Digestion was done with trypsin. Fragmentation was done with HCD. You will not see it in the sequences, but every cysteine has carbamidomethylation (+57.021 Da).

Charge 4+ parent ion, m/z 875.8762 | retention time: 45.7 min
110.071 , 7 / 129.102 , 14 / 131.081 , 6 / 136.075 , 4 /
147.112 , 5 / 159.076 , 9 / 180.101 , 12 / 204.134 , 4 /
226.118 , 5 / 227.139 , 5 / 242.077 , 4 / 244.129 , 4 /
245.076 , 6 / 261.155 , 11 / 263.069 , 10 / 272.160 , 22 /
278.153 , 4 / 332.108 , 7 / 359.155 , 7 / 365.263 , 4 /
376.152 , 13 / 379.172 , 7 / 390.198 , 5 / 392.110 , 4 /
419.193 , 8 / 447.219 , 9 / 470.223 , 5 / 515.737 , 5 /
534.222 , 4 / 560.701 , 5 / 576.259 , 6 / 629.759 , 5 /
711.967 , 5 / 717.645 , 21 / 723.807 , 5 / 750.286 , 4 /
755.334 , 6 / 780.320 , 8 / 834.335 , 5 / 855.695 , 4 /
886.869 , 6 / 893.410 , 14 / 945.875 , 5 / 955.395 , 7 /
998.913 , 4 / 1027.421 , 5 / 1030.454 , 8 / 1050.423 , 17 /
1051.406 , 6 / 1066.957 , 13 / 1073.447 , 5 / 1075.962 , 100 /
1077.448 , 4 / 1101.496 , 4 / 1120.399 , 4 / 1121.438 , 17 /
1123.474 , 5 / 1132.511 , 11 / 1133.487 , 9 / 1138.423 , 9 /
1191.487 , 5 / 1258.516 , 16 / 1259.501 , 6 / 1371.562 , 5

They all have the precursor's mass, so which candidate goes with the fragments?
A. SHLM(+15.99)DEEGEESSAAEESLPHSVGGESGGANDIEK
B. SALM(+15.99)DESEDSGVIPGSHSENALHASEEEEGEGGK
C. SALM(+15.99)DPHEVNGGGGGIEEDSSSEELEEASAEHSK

B

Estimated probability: 0.99
Marked peaks: 147.112 = y1; 204.134 = y2; 261.155 = y3; 131.081 = y3(2+); 390.198 = y4; 447.219 = y5; 576.259 = y6; 834.335 = y8; 1050.423 = y10; 1121.438 = y11; 1258.516 = y12; 629.759 = y12(2+); 886.869 = y17(2+); 955.395 = y18(2+); 998.913 = y19(2+); 1027.421 = y20(2+); 1075.962 = y21(2+); 717.645 = y21(3+); 1132.511 = y22(2+); 755.334 = y22(3+); 159.076 = b2; 272.160 = b3; 419.193 = b4; 534.222 = b5; 750.286 = b7; 1138.423 = b11; 129.102 = y1-18; 244.129 = y3-17; 1066.957 = y21-18(2+); 470.223 = b5-64; 1120.399 = b11-18; 245.076 = internal DE; 263.069 = internal M(+15.99)D; 332.108 = internal DES; 359.155 = internal DSGV; 376.152 = internal LM(+15.99)D; 379.172 = internal PGSH; 392.110 = internal M(+15.99)DE; 110.071 = H immonium